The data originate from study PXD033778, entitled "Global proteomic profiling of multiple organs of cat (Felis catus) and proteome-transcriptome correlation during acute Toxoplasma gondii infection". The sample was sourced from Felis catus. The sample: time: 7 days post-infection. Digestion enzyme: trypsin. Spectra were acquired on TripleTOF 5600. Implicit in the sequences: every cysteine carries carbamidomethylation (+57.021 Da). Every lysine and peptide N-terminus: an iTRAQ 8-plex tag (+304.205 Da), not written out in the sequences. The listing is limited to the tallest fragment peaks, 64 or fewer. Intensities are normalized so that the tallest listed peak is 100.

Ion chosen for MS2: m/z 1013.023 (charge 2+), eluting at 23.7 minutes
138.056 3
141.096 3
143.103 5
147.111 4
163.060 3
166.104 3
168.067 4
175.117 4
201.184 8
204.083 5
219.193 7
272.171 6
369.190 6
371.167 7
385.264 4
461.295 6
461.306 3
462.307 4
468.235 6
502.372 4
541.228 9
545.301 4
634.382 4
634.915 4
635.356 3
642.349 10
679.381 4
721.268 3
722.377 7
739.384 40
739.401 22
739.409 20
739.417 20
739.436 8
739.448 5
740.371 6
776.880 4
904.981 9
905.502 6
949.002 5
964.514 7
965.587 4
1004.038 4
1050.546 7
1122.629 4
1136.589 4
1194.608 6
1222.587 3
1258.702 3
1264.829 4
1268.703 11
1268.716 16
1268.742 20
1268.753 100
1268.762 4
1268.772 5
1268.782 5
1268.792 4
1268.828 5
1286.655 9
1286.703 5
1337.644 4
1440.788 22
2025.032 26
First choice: SYSPAHNRERNHPR
ID confidence: 90%
Close rivals: none found
Mods: only the fixed ones
Elemental formula: C78[13C]7H133N32[15N]O25
Theoretical neutral mass: 2024.0356 Da
Intensity explained: 19%
Bond coverage: 6 of 13
Precursor neutral mass: 2024.031 Da
Residues the ladder does not order: S1-S3, A5-N7, R8-E9, R10-H12
Fragment annotation:
- y1, 175.12
- y2, 272.17
- b3, 642.35
- y5, 679.38
- b4, 739.38
- y7, 964.51
- precursor-H2O^2+, 1004.04
- y10, 1286.66
- precursor, 2025.03